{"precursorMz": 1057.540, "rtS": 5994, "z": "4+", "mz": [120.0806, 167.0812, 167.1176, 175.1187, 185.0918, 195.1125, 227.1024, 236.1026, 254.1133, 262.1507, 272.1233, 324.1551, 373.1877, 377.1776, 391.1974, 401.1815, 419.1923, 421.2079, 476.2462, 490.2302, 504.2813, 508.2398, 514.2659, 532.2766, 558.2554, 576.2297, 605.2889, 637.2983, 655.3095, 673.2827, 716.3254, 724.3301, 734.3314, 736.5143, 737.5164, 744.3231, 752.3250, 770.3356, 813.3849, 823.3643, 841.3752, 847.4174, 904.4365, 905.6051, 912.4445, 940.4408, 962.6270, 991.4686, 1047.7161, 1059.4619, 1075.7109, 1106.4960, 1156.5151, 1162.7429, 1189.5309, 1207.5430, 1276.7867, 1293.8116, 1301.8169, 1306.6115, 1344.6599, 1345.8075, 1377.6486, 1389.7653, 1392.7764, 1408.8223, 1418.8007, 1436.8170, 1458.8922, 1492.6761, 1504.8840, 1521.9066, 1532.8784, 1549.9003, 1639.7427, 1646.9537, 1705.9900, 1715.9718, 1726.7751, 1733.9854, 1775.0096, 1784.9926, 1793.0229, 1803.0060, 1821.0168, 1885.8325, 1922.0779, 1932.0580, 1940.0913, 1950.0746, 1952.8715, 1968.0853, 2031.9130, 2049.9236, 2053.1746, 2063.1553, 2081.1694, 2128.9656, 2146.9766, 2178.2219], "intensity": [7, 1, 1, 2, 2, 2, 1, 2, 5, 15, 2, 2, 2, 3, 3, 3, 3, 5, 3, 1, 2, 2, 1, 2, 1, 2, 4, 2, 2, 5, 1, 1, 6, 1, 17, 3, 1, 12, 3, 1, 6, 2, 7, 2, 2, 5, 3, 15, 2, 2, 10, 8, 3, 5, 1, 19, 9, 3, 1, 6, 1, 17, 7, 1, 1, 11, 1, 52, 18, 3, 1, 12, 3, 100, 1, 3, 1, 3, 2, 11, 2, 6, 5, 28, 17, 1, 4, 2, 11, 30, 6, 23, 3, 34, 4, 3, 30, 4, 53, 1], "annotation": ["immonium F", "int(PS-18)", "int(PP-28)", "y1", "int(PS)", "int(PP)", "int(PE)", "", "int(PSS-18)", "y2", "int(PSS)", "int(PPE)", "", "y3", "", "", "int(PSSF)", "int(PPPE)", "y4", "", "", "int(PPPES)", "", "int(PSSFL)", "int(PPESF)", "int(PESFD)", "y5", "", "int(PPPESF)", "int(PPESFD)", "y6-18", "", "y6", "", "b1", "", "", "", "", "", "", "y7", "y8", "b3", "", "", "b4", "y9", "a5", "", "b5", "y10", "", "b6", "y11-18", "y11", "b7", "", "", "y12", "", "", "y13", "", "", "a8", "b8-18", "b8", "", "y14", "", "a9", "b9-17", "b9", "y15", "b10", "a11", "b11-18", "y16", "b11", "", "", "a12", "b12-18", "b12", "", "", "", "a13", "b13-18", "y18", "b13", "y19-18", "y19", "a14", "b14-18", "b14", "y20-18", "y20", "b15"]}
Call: (tmtpro)-K(tmtpro)PAGISNC(cam)LPSSFLPPPESFDAVTDSGIEEVDSR
Confidence: 0.99
PTMs: a TMTpro tag on the N-terminus, a TMTpro tag on K1 and carbamidomethylation on C8; Chemical formula: C173[13C]14H294N42[15N]4O62S; Backbone bonds with an ion: 31 of 33; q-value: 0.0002; Neutral mass: 4226.131 Da

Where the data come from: Derived from Rattus norvegicus. Experimental condition: material: hippocampus; time: young adult (8 weeks old at start); tmt mix: ethanol gavage and water gavage rats; fraction: 5. The digesting enzyme was trypsin. Acquisition instrument: Q Exactive HF.